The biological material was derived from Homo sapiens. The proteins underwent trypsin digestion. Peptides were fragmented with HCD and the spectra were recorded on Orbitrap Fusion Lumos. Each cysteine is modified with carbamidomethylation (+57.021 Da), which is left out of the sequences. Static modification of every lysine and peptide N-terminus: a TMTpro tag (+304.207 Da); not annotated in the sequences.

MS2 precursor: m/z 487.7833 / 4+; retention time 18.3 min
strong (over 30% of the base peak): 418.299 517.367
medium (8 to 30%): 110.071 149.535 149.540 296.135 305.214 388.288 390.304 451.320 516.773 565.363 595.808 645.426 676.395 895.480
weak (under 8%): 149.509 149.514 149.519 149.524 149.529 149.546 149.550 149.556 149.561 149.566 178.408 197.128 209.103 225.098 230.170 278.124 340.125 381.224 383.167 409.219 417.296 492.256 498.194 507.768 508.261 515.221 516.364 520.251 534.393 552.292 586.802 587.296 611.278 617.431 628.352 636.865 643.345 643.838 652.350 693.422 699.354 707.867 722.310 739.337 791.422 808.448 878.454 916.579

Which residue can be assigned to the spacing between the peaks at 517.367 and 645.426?
The distance between the peaks is 128.059, which fits the residue mass of glutamine (Q), 128.059.

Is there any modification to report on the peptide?
Modifications to report: none.

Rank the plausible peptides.
LVQISAHSDQNK (very strong, 99%)

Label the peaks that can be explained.
110.071 [imm(H)], 209.103 [AH internal], 225.098 [HS internal], 278.124 [SAH-H2O internal], 296.135 [SAH internal], 305.214 [intact tag], 340.125 [HSD internal], 383.167 [SAHS internal], 390.304 [a1], 409.219 [ISAH internal], 418.299 [b1], 451.320 [y1], 507.768 [y6-H2O^2], 508.261 [y6-NH3^2], 516.773 [y6^2], 517.367 [b2], 552.292 [y7^2], 565.363 [y2], 586.802 [y8-H2O^2], 587.296 [y8-NH3^2], 595.808 [y8^2], 617.431 [a3], 628.352 [b9^2], 643.345 [y9-H2O^2], 643.838 [y9-NH3^2], 645.426 [b3], 652.350 [y9^2], 676.395 [y3-NH3], 693.422 [y3], 707.867 [y10-NH3^2], 791.422 [y4-NH3], 808.448 [y4], 878.454 [y5-NH3], 895.480 [y5], 916.579 [b6]